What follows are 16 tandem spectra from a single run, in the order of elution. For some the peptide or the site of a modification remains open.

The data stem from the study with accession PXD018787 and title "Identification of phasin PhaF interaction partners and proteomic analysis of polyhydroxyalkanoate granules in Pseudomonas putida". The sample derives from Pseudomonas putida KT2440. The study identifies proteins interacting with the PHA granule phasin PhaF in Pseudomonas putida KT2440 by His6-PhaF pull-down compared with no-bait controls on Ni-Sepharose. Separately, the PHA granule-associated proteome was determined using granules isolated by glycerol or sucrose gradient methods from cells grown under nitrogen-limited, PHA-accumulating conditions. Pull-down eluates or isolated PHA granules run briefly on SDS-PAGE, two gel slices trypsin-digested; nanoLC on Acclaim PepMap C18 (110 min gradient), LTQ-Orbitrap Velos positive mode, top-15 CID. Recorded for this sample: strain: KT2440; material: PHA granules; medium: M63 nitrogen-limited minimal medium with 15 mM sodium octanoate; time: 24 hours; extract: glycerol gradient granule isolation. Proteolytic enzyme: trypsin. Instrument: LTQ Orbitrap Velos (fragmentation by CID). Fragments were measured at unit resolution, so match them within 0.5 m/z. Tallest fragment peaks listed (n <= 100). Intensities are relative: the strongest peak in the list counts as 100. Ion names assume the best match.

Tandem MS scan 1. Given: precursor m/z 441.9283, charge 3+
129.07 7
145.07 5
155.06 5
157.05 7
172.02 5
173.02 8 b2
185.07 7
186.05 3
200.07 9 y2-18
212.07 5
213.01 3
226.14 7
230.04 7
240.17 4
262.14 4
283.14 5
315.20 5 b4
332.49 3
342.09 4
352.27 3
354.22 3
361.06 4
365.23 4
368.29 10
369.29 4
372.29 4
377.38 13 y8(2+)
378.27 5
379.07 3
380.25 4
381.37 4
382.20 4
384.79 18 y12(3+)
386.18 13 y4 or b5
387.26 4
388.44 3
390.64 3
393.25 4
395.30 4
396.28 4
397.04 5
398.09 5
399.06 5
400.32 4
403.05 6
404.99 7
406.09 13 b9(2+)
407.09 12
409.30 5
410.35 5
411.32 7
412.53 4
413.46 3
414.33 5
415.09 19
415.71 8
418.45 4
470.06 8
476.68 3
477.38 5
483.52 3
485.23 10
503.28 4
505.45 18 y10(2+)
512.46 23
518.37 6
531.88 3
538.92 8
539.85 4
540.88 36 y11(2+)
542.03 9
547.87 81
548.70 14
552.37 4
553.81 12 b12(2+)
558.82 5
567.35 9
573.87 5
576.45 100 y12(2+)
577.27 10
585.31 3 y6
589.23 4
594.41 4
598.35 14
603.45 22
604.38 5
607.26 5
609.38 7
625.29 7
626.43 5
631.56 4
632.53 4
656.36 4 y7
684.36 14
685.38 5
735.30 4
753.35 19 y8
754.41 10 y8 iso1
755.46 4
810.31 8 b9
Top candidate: ATAAAK[Carbamidomethyl]PAAKPAAK, uncertain, 45%; else [Carbamidomethyl]-ATAAAKPAAKPAAK, outside chance, 25%

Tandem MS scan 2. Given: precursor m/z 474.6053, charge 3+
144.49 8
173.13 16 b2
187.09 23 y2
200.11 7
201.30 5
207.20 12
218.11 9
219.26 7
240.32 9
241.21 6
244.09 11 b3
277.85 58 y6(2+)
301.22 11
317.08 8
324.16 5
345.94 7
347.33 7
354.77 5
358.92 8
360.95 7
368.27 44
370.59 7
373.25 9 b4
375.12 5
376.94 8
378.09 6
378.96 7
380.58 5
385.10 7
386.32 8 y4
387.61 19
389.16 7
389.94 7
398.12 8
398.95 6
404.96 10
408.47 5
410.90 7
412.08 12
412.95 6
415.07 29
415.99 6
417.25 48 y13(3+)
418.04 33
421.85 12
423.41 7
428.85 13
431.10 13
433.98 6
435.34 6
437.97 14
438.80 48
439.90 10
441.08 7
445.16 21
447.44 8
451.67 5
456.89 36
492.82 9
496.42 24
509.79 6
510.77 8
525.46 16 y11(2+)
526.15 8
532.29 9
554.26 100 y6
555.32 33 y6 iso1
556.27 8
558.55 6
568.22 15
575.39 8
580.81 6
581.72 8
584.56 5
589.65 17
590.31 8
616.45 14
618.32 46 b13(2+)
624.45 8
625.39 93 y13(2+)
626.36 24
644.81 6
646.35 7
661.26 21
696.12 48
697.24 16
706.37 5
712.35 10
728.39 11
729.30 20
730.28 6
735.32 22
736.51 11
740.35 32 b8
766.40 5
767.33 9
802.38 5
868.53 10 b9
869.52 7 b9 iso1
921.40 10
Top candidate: TAAEKPAAKPAAKPA, secure, 99%

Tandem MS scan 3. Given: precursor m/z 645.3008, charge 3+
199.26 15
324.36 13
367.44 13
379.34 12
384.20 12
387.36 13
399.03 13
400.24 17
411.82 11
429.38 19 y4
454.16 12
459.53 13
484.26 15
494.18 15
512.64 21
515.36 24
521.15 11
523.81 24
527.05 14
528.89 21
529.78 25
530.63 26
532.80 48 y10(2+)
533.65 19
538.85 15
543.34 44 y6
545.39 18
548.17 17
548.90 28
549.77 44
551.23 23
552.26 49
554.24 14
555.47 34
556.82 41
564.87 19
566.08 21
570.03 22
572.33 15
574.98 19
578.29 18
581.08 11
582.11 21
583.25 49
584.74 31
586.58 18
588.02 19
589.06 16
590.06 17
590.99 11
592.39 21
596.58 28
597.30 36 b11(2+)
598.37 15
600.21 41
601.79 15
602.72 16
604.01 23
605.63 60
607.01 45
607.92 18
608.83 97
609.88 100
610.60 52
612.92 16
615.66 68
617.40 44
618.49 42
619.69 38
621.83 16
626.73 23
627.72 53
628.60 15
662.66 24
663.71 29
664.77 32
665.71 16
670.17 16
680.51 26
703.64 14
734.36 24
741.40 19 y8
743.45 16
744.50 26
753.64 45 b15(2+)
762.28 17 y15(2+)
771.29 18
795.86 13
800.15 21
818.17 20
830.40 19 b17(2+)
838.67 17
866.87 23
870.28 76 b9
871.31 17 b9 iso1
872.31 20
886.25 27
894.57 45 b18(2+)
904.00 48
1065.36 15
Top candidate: KGPQTGEGDEH[Carbamidomethyl]TPGGPGQK, uncertain, 40%; else KGPQTGEGDE[Carbamidomethyl]HTPGGPGQK, outside chance, 30%

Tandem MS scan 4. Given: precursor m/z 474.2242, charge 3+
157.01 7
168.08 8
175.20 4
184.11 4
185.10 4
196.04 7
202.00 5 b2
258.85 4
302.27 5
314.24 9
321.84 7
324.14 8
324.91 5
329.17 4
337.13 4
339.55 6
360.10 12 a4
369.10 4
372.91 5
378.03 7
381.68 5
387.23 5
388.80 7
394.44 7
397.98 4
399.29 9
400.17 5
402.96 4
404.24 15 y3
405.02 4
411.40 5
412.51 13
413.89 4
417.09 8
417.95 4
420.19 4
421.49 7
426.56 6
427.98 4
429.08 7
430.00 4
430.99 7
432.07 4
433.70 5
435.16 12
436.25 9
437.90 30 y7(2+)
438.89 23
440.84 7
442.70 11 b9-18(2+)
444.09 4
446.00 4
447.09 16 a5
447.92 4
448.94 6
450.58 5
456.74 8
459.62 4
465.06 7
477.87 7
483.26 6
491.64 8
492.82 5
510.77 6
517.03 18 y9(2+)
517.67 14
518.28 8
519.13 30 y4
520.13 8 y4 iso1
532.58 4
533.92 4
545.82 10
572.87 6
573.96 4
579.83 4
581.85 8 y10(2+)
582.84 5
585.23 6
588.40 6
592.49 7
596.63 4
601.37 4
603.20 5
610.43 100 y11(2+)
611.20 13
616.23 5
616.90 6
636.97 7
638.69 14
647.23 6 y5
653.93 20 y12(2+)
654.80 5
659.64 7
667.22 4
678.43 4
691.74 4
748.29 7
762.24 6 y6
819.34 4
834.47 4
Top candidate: [Carbamidomethyl]-GSGESALDKDQTR, uncertain, 55%; else GSGE[Carbamidomethyl]SALDKDQTR, outside chance, 20%

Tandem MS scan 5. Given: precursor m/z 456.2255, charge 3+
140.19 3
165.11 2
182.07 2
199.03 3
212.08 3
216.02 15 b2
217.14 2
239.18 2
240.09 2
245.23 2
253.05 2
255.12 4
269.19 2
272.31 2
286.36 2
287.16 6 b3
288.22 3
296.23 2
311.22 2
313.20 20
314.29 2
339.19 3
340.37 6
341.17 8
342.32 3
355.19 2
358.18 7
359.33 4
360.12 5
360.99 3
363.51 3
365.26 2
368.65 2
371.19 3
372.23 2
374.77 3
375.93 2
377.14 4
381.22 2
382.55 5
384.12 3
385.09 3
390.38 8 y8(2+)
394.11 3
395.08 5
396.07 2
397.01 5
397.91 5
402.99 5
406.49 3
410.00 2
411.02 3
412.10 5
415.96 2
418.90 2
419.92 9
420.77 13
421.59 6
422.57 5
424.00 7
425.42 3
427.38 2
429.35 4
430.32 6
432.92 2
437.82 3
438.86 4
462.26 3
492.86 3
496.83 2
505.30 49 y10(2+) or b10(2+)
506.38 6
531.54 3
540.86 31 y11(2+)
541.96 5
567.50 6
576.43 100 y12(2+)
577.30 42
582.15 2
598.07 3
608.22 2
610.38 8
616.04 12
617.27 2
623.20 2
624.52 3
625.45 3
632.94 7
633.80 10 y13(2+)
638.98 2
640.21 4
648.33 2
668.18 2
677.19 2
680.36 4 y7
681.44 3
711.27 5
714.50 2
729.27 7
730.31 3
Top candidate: TNAATEVGAH[Carbamidomethyl]GGPK, favoured, 65%

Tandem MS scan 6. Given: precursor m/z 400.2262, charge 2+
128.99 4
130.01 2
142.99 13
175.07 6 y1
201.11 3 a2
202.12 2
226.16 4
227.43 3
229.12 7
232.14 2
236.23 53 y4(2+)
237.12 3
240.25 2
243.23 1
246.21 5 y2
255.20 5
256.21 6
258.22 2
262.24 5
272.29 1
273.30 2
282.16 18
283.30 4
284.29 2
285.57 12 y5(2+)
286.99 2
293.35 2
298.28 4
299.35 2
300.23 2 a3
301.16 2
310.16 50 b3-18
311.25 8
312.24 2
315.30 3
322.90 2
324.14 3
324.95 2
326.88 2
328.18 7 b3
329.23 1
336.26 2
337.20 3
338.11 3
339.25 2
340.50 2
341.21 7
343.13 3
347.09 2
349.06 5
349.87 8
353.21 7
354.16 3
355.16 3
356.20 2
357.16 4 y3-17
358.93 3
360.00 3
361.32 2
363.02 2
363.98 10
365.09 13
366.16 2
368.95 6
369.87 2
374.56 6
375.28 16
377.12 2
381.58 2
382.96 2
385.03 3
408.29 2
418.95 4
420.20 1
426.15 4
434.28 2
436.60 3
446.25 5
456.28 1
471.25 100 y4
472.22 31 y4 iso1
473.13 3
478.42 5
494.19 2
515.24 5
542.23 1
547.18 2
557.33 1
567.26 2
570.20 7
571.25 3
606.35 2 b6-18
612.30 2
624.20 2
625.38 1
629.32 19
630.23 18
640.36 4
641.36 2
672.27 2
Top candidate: EVVPQAR with an M+1 precursor, probable, 95%

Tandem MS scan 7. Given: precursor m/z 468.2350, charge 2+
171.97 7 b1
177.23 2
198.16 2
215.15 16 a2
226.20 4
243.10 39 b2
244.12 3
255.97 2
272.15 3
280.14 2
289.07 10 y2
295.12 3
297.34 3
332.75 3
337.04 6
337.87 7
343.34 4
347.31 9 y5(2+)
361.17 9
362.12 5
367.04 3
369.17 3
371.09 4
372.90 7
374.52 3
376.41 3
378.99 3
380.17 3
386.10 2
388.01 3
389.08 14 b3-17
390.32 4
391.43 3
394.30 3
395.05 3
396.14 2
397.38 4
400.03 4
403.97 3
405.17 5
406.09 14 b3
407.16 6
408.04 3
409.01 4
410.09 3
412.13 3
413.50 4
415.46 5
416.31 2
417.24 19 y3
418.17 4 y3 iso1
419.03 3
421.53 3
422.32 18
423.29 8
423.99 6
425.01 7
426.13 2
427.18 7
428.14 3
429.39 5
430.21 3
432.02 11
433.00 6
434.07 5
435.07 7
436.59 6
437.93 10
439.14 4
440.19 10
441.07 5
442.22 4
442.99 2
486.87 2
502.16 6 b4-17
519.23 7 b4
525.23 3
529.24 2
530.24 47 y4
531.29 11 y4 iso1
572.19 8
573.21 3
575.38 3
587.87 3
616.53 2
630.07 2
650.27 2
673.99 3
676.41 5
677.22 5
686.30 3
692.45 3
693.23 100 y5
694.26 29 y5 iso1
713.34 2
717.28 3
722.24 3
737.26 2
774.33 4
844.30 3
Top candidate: [Carbamidomethyl]-NAYLQNR, favoured, 70%

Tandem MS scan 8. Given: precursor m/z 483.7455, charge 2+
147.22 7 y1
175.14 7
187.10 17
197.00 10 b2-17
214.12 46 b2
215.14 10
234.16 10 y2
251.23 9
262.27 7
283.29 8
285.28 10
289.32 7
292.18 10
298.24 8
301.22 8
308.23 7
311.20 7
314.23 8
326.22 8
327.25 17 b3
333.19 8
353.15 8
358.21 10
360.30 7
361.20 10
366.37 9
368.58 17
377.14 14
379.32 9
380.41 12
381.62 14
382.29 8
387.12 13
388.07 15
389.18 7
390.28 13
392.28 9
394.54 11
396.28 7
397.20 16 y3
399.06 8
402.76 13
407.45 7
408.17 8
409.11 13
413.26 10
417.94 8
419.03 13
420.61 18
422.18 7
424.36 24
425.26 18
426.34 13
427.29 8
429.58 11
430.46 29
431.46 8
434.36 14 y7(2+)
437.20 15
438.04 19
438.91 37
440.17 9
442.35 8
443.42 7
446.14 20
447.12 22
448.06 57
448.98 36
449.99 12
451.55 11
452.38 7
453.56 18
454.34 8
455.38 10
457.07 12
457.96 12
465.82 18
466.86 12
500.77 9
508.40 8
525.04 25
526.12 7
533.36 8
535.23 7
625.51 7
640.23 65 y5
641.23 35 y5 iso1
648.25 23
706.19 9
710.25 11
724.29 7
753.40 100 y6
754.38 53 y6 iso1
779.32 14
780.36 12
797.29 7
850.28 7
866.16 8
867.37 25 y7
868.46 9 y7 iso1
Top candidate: VNIN[Deamidated]QYSK, probable, 95%

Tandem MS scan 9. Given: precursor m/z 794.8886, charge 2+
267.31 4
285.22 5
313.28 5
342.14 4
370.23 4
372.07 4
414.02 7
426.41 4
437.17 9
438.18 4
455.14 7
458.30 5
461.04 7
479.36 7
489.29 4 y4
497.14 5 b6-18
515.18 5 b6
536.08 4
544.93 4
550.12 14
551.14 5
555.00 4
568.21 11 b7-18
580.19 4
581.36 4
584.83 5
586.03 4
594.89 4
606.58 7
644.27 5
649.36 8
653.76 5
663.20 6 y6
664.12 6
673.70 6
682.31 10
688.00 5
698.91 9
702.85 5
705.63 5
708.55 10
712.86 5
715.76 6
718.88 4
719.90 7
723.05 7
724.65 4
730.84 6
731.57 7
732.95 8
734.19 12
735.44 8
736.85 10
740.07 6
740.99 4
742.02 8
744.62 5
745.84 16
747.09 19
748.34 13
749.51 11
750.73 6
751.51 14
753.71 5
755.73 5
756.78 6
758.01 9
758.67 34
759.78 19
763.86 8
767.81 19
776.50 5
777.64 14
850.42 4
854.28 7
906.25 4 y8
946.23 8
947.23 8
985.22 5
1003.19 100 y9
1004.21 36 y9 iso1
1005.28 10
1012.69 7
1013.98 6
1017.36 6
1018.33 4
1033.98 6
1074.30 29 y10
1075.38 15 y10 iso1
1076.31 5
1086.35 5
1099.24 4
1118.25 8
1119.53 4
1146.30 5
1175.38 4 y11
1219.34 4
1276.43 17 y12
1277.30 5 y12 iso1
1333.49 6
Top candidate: AGAITTAPNESSGD[Carbamidomethyl]LK, uncertain, 50%; else AGAITTAPNESSGDLK[Carbamidomethyl], outside chance, 10%; else AGAITTAPNE[Carbamidomethyl]SSGDLK, outside chance, 10%

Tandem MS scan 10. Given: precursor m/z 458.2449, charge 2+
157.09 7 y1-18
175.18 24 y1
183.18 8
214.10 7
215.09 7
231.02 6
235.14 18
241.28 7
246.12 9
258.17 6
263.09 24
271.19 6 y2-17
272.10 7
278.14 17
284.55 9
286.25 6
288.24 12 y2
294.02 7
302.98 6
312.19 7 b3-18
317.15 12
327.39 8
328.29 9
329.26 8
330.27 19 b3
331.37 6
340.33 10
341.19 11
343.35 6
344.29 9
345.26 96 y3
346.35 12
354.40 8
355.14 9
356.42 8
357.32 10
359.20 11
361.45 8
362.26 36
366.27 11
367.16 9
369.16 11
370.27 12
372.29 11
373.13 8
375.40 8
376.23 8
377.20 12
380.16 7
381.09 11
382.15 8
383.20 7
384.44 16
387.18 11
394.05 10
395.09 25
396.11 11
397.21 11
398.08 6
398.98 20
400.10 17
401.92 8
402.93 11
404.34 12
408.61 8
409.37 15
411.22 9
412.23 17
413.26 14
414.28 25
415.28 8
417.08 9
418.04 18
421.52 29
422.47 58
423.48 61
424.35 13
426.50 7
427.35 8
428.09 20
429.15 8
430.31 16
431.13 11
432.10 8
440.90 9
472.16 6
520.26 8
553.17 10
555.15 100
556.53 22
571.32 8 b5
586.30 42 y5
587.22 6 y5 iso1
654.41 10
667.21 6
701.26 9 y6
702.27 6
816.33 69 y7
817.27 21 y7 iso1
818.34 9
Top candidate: VN[Deamidated]DQIGLR, secure, 98%

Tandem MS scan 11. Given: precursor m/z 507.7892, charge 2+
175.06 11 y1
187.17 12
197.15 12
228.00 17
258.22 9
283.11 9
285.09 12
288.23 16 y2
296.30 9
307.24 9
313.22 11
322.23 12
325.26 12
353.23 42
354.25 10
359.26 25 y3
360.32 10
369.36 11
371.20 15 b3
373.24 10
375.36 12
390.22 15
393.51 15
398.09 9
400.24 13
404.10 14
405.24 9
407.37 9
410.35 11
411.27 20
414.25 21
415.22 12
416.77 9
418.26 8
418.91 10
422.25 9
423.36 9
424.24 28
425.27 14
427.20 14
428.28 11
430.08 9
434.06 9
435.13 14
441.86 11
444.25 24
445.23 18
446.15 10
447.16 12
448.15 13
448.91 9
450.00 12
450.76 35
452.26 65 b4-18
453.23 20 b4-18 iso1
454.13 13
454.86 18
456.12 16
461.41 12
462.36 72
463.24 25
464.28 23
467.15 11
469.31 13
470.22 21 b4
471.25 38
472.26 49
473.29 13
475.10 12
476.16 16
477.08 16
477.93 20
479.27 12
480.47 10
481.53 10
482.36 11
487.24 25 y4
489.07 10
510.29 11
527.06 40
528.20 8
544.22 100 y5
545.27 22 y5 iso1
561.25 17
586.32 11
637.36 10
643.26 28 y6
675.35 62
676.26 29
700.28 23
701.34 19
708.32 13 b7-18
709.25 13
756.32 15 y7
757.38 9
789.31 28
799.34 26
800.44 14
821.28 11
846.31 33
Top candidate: EQLVGQALR with an M+1 precursor, secure, 99%

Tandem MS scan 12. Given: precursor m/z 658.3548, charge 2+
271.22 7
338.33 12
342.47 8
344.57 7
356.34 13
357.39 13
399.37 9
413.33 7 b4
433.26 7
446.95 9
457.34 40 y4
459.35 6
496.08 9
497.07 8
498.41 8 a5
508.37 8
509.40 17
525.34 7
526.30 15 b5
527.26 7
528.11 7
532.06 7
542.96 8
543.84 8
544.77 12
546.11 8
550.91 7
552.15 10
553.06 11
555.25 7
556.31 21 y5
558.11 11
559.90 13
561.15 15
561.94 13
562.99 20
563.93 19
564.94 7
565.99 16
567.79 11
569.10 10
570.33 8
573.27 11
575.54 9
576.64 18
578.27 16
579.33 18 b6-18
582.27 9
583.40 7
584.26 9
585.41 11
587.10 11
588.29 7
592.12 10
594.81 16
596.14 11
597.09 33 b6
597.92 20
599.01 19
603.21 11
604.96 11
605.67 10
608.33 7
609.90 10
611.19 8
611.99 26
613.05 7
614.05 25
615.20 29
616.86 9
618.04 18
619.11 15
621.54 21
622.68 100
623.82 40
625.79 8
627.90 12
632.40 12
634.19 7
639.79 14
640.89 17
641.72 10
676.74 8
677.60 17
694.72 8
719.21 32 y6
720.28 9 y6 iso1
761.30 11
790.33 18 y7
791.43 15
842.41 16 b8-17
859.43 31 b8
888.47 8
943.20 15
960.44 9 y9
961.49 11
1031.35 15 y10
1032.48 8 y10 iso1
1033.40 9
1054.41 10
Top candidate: [Carbamidomethyl]-VQAGIAYVPQGR, favoured, 65%

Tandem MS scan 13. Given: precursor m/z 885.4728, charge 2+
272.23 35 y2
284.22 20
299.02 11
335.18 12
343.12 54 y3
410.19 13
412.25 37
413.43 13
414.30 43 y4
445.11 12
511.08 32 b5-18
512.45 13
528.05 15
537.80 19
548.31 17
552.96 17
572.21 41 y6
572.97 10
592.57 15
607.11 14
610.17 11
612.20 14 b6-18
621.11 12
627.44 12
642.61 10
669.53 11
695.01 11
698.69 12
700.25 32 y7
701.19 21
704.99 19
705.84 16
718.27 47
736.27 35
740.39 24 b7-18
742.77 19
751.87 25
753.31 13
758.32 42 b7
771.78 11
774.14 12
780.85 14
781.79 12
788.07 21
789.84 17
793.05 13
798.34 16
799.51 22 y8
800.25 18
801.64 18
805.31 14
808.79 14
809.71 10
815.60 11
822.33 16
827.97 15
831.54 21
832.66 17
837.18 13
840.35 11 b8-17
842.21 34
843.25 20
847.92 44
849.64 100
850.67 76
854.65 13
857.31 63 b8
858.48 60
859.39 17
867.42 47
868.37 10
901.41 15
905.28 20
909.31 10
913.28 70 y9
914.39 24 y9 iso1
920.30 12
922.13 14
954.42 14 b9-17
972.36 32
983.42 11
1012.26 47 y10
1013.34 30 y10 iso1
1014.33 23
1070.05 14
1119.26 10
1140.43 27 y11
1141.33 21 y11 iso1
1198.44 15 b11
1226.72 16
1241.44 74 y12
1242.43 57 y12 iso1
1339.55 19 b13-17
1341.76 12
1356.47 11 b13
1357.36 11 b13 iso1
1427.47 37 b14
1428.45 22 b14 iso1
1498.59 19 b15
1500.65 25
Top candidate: [Carbamidomethyl]-TGITVTQVNVQSAAAPR, uncertain, 60%

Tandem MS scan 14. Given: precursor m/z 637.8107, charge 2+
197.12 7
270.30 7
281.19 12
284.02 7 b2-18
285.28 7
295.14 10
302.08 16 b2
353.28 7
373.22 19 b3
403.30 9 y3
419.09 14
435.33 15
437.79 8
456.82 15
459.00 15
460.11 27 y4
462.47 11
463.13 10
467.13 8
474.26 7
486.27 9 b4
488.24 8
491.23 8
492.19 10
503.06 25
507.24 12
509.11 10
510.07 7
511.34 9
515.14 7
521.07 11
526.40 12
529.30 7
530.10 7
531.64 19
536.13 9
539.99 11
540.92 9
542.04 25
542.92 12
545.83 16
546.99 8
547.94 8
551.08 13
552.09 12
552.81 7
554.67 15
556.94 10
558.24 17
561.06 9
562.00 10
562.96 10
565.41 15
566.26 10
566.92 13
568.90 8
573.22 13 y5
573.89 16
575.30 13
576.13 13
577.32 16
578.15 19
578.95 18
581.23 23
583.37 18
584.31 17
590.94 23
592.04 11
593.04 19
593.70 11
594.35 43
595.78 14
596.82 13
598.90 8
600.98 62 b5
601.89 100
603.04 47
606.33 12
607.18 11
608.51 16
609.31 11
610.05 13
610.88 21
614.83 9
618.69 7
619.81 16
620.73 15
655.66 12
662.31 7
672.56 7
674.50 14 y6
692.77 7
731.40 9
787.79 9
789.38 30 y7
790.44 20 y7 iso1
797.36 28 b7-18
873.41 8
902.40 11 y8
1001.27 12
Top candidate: [Carbamidomethyl]-DEALDTLGEVR, outside chance, 20%; else DE[Carbamidomethyl]ALDTLGEVR, outside chance, 10%; else D[Carbamidomethyl]EALDTLGEVR, outside chance, 5%

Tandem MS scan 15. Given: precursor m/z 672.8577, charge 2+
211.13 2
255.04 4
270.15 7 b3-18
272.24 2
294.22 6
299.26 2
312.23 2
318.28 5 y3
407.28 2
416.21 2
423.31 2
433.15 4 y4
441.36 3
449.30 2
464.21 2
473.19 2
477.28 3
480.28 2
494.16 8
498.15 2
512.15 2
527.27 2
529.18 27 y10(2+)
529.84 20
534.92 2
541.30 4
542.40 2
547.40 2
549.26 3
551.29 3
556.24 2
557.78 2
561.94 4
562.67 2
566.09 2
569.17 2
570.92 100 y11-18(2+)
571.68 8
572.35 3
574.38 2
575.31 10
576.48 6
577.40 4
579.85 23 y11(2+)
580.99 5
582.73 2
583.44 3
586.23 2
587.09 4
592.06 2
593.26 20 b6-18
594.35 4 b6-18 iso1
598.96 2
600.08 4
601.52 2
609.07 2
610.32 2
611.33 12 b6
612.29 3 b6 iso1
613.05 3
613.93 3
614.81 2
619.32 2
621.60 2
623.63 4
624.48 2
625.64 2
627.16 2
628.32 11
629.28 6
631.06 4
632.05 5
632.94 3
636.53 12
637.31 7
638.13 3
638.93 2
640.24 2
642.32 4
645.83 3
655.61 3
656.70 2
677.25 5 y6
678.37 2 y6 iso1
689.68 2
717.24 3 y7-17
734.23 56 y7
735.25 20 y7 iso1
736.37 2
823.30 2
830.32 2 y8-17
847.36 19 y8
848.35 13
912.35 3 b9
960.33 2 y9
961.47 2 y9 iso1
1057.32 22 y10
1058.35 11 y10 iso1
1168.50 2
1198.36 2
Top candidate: VSTPLIGPFN[Deamidated]GNK, probable, 90%; else VSTPLIGPFNGN[Deamidated]K, outside chance, 5%

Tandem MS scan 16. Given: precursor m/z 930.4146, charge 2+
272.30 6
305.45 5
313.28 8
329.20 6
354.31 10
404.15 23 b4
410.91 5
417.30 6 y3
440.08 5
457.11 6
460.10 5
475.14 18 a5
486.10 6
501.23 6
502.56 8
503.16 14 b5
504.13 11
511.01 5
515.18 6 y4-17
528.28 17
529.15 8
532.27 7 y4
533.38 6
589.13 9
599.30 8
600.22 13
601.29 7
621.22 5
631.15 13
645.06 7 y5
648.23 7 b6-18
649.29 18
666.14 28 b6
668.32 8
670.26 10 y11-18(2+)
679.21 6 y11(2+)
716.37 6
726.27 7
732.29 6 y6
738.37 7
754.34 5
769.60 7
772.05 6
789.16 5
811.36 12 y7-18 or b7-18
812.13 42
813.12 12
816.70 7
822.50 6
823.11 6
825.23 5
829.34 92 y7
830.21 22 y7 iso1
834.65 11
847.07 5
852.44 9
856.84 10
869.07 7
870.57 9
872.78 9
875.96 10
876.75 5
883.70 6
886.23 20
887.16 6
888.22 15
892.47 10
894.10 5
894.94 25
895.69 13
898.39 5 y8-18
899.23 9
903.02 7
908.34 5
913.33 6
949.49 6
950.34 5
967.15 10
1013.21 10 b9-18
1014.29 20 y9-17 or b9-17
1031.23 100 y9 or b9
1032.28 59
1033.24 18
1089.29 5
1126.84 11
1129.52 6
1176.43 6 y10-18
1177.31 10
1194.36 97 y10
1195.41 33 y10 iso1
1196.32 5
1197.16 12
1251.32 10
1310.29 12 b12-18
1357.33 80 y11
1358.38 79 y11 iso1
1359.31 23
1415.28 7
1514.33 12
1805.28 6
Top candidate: [Carbamidomethyl]-SSDGVYYDSPSIDELR, uncertain, 40%; else SSD[Carbamidomethyl]GVYYDSPSIDELR, outside chance, 25%